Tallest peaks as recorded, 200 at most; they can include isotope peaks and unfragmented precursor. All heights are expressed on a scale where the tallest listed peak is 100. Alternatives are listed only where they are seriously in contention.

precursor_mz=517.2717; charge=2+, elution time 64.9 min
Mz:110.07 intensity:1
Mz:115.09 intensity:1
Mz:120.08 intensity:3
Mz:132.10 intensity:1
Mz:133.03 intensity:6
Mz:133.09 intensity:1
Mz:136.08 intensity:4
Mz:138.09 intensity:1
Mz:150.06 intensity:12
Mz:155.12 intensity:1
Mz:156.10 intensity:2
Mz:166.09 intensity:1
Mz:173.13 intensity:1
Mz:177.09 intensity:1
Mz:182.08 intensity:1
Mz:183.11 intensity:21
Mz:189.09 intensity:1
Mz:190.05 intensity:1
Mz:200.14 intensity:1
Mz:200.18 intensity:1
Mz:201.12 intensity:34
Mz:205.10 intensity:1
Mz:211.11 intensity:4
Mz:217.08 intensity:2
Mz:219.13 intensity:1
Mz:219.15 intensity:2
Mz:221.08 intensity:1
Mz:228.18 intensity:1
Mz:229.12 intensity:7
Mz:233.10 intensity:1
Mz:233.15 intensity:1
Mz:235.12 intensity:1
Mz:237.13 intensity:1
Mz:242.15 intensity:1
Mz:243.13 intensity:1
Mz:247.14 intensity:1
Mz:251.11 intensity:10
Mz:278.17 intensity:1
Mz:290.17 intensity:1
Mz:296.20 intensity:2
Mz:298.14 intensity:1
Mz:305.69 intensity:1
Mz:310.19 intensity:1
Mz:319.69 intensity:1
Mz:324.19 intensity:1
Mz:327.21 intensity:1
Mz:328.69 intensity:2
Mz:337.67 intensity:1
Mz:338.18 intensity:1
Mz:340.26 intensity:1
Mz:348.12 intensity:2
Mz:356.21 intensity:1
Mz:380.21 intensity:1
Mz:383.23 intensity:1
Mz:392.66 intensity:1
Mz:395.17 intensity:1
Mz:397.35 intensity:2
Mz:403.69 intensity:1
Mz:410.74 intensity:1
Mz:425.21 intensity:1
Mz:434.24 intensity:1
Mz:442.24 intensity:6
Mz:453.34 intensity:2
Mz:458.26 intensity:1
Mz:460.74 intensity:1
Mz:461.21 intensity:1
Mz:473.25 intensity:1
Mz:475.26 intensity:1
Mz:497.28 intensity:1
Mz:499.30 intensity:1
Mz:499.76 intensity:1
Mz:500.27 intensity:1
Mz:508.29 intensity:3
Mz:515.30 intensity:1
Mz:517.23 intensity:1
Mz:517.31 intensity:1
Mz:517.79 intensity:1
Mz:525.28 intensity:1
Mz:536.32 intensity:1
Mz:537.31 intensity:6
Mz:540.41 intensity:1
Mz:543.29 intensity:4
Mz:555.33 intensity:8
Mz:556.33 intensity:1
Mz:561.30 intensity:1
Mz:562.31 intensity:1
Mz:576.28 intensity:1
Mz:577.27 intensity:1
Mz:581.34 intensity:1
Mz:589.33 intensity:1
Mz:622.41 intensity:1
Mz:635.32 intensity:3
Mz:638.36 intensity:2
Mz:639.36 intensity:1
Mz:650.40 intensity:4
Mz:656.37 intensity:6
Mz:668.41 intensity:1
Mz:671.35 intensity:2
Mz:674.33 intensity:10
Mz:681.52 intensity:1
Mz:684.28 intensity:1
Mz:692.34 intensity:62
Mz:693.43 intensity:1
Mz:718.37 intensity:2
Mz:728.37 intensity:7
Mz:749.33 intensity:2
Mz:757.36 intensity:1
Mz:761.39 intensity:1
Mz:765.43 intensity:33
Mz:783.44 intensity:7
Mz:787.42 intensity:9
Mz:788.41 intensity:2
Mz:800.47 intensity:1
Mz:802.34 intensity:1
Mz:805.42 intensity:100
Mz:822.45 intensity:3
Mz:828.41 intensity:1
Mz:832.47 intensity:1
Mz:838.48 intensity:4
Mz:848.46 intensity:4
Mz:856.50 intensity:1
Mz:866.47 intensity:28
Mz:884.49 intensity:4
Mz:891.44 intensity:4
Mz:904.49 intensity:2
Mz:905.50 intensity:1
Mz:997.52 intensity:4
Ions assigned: 805.42 -> y7, 692.34 -> y6, 201.12 -> a2, 765.43 -> b7-H2O, 866.47 -> b8-H2O, 150.06 -> y1, 674.33 -> y6-H2O, 251.11 -> y2, 787.42 -> y7-H2O, 555.33 -> b5, 229.12 -> b2, 783.44 -> b7, 442.24 -> internal GRLD, 537.31 -> b5-H2O, 650.40 -> b6-H2O, 884.49 -> b8, 211.11 -> b2-H2O, 635.32 -> y5, 904.49 -> y8, 348.12 -> y3-H2O, 217.08 -> internal DT, 324.19 -> b3-H2O, 233.10 -> y2-H2O, 189.09 -> internal DT-CO, 278.17 -> b5(2+), 327.21 -> internal IGR, 461.21 -> y4-H2O, 856.50 -> a8, 668.41 -> b6, 337.67 -> y6-H2O(2+), 905.50 -> y8 13C, 556.33 -> b5 13C
Best match: EVIGRLDTM
Assignment confidence: almost certain
Molecular formula: C43H76N12O15S; Explained intensity: 71%; Backbone bonds with an ion: 8 of 8; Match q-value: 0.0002; Neutral mass: 1032.529 Da; Order not shown by the fragments: none
Likely also present: AAYGYGIRY, charge 2, m/z 517.26; its peaks: 182.08 -> y1, 338.18 -> y2, 508.29 -> y4, 671.35 -> y5, 728.37 -> y6, 891.44 -> y7

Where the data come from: This sample is of Homo sapiens origin. Experimental condition: material: primary tumor tissue (colon); clinical group: colorectal adenocarcinoma; extract: HLA class I peptides (W6/32 immunoprecipitation). Undigested sample; no protease applied. The measurements were made on Orbitrap Ascend.